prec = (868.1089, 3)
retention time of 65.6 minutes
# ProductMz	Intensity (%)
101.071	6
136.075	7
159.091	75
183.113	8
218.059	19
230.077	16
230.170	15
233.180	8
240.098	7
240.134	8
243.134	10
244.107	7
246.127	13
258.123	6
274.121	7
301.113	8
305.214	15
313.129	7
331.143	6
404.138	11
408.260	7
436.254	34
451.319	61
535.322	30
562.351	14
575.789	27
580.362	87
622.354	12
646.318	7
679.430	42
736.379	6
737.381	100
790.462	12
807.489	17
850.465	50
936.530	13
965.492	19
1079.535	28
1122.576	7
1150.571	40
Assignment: (tmtpro)-MVSDIN(deam)NAWGC(cam)LEQVEK(tmtpro) (98%)
Modified residues: a TMTpro tag on the N-terminus, deamidation on N6, carbamidomethylation on C11 and a TMTpro tag on K17
Error: -0.6 ppm
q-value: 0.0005
Source protein: Alpha-actinin-1 (ACTN1, P12814)
Protein positions: 360-376
Organism: Homo sapiens
Measured neutral mass: 2601.305 Da
Stretches of unproven order: W9-L12
Fragment assignments: 737.381: b4, 580.362: y2, 159.091: W immonium, 451.319: y1, 850.465: b5, 679.430: y3, 1150.571: b8, 436.254: b1, 535.322: b2, 1079.535: b7, 965.492: b6, 218.059: internal GC(cam), 807.489: y4, 230.077: internal N(deam)N, 305.214: intact tag, 562.351: y2-H2O, 246.127: internal C(cam)L-CO, 936.530: y5, 622.354: b3, 790.462: y4-NH3, 404.138: internal WGC(cam), 243.134: internal LE, 301.113: internal N(deam)NA, 274.121: internal C(cam)L, 408.260: a1, 1122.576: a8, 244.107: internal WG, 258.123: internal AW, 101.071: Q immonium, 331.143: internal GC(cam)L

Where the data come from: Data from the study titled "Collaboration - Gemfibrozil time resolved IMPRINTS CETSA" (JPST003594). Taxonomy: Homo sapiens. The sample: strain: PC3; fraction: 8. Peptides were produced with trypsin as the protease. Instrument: Q Exactive; fragmentation: HCD.